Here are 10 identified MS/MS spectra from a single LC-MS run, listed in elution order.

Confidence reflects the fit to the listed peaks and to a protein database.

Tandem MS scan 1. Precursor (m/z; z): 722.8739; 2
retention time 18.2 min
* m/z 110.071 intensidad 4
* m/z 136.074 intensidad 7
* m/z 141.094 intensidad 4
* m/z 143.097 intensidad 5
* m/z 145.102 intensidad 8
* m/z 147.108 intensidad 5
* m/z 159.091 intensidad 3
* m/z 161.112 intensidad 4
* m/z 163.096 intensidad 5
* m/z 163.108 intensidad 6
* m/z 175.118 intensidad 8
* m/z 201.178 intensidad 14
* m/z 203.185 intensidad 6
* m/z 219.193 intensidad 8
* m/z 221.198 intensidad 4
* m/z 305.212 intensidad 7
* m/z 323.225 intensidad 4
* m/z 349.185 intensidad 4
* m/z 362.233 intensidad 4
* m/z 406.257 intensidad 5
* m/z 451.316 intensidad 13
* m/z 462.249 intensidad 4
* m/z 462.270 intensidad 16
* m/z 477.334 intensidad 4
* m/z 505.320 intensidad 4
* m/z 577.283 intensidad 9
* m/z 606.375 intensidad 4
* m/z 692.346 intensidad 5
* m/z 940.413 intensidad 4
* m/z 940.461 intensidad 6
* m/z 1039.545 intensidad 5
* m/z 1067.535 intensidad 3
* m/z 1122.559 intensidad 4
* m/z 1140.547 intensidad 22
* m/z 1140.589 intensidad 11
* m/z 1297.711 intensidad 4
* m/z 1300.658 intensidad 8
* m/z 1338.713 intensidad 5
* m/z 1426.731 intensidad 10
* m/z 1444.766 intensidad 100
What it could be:
1) [iTRAQ8plex]-TVTFDDLSSR (0.90)
Intensity explained: 17%
Observed mass: 1443.733 Da
Order not shown by the fragments: F4-D5
Interpreted peaks: 462.270 -> y4; 577.283 -> y5; 175.118 -> y1; 305.212 -> whole tag; 406.257 -> b1; 349.185 -> y3; 505.320 -> b2; 477.334 -> a2; 606.375 -> b3

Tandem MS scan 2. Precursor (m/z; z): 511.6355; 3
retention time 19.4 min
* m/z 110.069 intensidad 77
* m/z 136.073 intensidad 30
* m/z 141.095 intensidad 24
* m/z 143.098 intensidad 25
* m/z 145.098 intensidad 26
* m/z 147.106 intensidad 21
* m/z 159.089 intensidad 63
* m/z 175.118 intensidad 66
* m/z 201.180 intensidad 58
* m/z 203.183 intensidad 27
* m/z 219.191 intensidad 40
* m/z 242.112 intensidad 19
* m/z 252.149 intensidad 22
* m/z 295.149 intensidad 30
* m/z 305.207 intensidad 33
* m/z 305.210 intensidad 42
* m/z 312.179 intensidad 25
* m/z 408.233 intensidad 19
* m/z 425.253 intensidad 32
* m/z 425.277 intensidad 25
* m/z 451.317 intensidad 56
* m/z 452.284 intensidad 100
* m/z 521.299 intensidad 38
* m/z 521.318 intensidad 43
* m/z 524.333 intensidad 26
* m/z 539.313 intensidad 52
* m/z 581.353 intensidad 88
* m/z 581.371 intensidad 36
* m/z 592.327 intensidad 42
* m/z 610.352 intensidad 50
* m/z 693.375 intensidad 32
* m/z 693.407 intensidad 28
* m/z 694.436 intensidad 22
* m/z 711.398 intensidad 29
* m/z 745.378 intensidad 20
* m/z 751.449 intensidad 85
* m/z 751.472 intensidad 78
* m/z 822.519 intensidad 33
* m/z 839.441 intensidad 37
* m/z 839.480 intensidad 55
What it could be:
1) [iTRAQ8plex]-FSATAGLGVIHR (0.99)
Intensity explained: 43%
Observed mass: 1531.885 Da
Order not shown by the fragments: V9-I10
Interpreted peaks: 452.284 -> b1; 581.353 -> y5; 751.449 -> y7; 110.069 -> H immonium; 175.118 -> y1; 539.313 -> b2; 610.352 -> b3; 521.299 -> b2-H2O; 295.149 -> y2-NH3; 711.398 -> b4; 524.333 -> y4; 312.179 -> y2; 694.436 -> y6; 408.233 -> y3-NH3

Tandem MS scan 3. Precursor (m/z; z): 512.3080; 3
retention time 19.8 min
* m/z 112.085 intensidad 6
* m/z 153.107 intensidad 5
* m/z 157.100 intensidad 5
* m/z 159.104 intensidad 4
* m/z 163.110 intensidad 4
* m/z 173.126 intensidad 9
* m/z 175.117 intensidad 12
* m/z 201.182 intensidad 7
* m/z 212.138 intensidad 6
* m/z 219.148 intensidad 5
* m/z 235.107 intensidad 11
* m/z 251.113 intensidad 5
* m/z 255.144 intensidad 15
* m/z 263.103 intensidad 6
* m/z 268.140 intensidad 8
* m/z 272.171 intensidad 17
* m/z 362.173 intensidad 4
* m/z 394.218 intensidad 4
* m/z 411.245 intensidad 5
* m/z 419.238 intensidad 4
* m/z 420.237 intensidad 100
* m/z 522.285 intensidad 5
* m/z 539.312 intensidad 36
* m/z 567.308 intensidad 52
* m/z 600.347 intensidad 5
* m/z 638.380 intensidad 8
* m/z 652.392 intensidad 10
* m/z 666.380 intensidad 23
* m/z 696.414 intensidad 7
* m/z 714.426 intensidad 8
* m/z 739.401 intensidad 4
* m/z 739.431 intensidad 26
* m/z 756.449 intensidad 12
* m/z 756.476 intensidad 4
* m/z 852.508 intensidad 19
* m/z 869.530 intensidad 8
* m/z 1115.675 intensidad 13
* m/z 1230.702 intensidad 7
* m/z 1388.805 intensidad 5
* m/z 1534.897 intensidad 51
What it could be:
1) [iTRAQ8plex]-DFVLSLQRPR (0.99)
Intensity explained: 75%
Observed mass: 1533.902 Da
Order not shown by the fragments: S5-R8
Interpreted peaks: 420.237 -> b1; 567.308 -> b2; 1534.897 -> precursor; 539.312 -> a2; 739.431 -> y6-NH3; 666.380 -> b3; 852.508 -> y7-NH3; 272.171 -> y2; 255.144 -> y2-NH3; 1115.675 -> y9; 175.117 -> y1; 756.449 -> y6; 652.392 -> y5-NH3; 869.530 -> y7; 638.380 -> a3; 411.245 -> y3-NH3

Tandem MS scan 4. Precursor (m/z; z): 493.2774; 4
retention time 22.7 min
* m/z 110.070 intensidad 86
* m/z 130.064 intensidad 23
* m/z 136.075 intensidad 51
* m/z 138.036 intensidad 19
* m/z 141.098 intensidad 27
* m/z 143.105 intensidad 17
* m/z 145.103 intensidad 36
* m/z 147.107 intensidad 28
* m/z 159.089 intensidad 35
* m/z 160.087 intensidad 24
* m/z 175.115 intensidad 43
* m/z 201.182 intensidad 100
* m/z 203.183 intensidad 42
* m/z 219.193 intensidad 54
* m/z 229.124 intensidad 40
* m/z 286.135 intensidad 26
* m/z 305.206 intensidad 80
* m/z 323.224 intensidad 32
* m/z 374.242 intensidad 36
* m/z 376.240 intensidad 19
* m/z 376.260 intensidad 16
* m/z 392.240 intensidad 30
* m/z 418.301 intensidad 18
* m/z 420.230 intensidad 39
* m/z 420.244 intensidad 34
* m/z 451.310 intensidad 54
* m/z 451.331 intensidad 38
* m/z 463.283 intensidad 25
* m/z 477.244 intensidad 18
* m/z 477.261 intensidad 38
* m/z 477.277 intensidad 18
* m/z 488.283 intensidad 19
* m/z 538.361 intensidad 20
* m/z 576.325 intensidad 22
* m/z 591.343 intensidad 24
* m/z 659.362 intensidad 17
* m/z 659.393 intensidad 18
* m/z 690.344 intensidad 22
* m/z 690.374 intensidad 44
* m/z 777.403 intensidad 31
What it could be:
1) [iTRAQ8plex]-SAQADIDAVAWSK[iTRAQ8plex] (0.90)
Intensity explained: 15%
Observed mass: 1969.080 Da
Order not shown by the fragments: A4-D5, I6-S12
Interpreted peaks: 451.310 -> y1; 690.374 -> y10++; 777.403 -> b5; 392.240 -> b1; 463.283 -> b2; 591.343 -> b3

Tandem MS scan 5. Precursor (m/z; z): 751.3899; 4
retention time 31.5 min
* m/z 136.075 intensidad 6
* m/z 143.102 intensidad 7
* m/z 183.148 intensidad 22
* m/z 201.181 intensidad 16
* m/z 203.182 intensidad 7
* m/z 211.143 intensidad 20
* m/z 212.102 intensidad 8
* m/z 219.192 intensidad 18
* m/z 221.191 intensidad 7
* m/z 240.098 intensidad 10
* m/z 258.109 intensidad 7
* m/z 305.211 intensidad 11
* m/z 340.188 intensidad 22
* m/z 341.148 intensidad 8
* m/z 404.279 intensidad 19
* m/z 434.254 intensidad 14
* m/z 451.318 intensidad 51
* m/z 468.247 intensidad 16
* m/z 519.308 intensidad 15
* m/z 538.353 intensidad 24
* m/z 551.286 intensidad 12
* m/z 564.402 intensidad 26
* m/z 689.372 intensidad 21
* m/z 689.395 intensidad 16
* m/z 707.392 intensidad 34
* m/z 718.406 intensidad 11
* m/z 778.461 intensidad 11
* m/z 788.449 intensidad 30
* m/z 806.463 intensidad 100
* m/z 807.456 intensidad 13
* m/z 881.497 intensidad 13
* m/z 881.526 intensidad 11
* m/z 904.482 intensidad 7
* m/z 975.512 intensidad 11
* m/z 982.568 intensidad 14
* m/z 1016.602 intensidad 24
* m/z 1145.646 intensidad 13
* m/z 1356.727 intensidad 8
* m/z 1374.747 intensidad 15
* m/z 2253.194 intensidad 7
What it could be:
1) [iTRAQ8plex]-ELGNEGAEQYDPLVVTSASSLSK[iTRAQ8plex] (0.90)
Intensity explained: 19%
Observed mass: 3001.530 Da
Order not shown by the fragments: L2-N4, E5-G6, E8-L21
Interpreted peaks: 451.318 -> y1; 538.353 -> y2; 434.254 -> b1; 975.512 -> b7; 718.406 -> b4; 305.211 -> whole tag; 904.482 -> b6; 136.075 -> Y immonium

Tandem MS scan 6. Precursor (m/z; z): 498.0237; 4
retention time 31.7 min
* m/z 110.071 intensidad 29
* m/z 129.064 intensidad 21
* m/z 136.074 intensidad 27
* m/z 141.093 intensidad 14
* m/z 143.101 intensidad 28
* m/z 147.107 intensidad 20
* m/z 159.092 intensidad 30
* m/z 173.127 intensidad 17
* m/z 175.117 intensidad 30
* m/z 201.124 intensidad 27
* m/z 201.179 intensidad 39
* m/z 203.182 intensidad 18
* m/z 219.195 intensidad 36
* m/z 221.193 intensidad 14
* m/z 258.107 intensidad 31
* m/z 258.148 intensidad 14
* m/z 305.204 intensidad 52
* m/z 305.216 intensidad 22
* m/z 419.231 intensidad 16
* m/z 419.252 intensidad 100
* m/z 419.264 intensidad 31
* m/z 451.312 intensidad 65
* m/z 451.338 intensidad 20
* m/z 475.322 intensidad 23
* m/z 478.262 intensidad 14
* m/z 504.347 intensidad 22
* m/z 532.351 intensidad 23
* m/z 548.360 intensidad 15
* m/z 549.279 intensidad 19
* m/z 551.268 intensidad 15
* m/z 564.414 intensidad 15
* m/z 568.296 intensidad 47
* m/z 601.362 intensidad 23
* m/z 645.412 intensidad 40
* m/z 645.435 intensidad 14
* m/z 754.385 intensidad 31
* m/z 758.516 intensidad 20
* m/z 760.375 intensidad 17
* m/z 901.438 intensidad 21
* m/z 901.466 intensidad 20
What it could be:
1) [iTRAQ8plex]-NLSLGAEVFWAGQHR (0.90)
Intensity explained: 35%
Observed mass: 1988.066 Da
Order not shown by the fragments: L2-V8, A11-H14
Interpreted peaks: 419.252 -> b1; 568.296 -> y5; 258.107 -> int GAE; 754.385 -> y6; 175.117 -> y1; 159.092 -> W immonium; 110.071 -> H immonium; 601.362 -> b3-H2O; 504.347 -> a2; 901.438 -> y7; 551.268 -> y5-NH3

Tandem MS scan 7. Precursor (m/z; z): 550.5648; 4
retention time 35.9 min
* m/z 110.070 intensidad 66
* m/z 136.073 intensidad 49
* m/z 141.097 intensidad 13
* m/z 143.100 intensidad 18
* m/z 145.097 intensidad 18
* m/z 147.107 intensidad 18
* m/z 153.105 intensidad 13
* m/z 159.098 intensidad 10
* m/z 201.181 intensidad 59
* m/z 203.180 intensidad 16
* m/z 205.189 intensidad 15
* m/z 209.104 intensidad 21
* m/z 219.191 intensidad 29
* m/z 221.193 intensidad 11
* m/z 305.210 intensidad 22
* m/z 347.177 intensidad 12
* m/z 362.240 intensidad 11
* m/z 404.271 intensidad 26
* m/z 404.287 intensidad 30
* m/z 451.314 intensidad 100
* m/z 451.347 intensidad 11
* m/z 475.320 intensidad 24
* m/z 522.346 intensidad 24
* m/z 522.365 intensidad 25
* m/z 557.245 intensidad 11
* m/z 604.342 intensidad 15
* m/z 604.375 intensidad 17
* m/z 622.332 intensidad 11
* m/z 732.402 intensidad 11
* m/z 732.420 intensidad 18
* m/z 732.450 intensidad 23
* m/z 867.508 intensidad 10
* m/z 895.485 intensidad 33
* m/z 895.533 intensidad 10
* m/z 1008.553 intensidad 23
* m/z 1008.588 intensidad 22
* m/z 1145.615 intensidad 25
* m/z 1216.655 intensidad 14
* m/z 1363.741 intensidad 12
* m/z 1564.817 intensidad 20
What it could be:
1) [iTRAQ8plex]-VAEQYIHAFSNIAK[iTRAQ8plex] (0.99)
Intensity explained: 55%
Observed mass: 2198.230 Da
Order not shown by the fragments: E3-Q4, S10-N11
Interpreted peaks: 451.314 -> y1; 110.070 -> H immonium; 136.073 -> Y immonium; 895.485 -> b5; 404.287 -> b1; 1145.615 -> b7; 522.346 -> y2; 475.320 -> b2; 1008.553 -> b6; 732.450 -> y4-NH3; 305.210 -> whole tag; 209.104 -> int HA; 1564.817 -> b11; 732.420 -> b4; 1216.655 -> b8; 1363.741 -> b9

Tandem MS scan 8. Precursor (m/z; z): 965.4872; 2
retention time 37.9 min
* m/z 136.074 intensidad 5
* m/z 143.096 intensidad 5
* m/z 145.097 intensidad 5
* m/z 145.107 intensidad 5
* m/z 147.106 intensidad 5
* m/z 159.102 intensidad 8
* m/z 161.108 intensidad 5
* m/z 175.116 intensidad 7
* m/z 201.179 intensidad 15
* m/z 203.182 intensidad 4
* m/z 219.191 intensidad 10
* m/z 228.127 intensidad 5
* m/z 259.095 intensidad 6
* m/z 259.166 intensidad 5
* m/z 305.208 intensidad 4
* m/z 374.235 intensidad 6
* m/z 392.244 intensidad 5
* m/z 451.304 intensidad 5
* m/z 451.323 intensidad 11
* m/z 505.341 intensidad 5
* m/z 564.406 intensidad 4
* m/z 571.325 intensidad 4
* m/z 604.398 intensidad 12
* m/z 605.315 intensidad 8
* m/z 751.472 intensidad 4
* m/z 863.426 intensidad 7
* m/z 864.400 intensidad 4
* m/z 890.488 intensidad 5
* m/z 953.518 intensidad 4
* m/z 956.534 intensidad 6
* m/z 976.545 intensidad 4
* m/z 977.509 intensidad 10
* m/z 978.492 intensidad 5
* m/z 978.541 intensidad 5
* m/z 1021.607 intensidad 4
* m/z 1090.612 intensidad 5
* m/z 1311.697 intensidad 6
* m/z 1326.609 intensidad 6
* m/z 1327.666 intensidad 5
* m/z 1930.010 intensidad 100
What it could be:
1) [iTRAQ8plex]-SLVFSDSPMVSVMAR (0.90)
Intensity explained: 45%
Observed mass: 1928.960 Da
Order not shown by the fragments: L2-V3, S5-D6, S7-A14
Interpreted peaks: 1930.010 -> precursor; 604.398 -> b3; 977.509 -> y9; 175.116 -> y1; 1326.609 -> y12; 392.244 -> b1; 751.472 -> b4; 953.518 -> b6

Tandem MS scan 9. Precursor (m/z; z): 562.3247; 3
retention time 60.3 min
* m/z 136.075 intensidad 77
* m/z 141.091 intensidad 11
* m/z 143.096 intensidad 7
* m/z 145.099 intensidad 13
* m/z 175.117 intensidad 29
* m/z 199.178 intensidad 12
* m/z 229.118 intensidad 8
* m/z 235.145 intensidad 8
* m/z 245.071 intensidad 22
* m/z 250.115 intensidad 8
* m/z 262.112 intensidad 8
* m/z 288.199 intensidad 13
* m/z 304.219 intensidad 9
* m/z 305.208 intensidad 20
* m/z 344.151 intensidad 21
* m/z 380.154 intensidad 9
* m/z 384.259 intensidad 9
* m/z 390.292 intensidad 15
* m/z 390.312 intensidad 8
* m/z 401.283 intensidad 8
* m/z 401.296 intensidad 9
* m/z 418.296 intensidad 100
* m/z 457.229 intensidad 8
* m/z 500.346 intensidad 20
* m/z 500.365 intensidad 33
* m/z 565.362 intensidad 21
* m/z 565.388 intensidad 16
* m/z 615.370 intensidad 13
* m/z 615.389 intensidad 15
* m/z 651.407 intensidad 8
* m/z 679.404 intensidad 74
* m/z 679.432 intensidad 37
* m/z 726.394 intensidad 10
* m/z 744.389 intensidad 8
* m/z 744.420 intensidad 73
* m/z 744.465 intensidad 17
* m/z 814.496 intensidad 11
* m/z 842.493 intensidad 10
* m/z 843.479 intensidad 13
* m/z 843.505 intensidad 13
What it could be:
1) [iTRAQ8plex]-IFNYVEDVLIR (0.99)
Intensity explained: 62%
Observed mass: 1683.952 Da
Order not shown by the fragments: none
Interpreted peaks: 418.296 -> b1; 136.075 -> Y immonium; 679.404 -> b3; 744.420 -> y6; 175.117 -> y1; 565.362 -> b2; 500.346 -> y4; 305.208 -> whole tag; 390.292 -> a1; 615.389 -> y5; 288.199 -> y2; 843.505 -> y7; 384.259 -> y3-NH3; 401.283 -> y3; 229.118 -> int VE; 651.407 -> a3; 457.229 -> int EDVL

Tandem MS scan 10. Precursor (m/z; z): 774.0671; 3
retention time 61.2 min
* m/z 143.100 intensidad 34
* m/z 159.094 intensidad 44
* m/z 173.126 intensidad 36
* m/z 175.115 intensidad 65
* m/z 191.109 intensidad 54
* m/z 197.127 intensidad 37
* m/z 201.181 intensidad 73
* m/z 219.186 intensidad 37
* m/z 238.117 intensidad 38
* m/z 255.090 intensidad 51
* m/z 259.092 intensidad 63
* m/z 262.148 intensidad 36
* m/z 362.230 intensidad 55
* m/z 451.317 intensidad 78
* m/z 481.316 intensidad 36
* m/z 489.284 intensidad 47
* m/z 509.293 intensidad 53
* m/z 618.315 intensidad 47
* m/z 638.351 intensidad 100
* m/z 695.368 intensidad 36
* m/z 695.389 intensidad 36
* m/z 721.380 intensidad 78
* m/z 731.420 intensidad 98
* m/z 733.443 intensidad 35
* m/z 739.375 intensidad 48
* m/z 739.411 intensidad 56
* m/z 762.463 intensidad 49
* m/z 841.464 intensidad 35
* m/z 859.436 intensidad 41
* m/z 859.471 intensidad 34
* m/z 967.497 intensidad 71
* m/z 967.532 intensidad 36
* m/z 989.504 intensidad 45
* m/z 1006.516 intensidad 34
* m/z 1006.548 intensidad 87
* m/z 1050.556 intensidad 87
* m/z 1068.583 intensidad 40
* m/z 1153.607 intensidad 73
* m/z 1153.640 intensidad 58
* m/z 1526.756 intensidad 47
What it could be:
1) [iTRAQ8plex]-GFETLDTVFFQLENLSR (0.99)
Intensity explained: 45%
Observed mass: 2319.179 Da
Order not shown by the fragments: L5-D6, T7-V8, Q11-L12, N14-L15
Interpreted peaks: 638.351 -> b3; 1050.556 -> b7-H2O; 721.380 -> b4-H2O; 1153.607 -> y9; 967.497 -> b6; 175.115 -> y1; 362.230 -> b1; 509.293 -> b2; 739.375 -> b4; 618.315 -> y5; 489.284 -> y4; 989.504 -> y8-NH3; 481.316 -> a2; 262.148 -> y2; 841.464 -> y7-H2O; 859.471 -> y7; 1006.516 -> y8

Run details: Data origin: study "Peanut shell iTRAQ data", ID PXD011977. This sample is of Arachis hypogaea origin. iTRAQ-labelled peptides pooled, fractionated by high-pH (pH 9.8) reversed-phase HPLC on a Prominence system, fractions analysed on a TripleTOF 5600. Conditions of this sample: run type: fraction series; material: shell; extract: high-pH reversed-phase peptide fraction; itraq channels: mixed treatment conditions. The peptides come from proteins digested with trypsin. Run on TripleTOF 5600.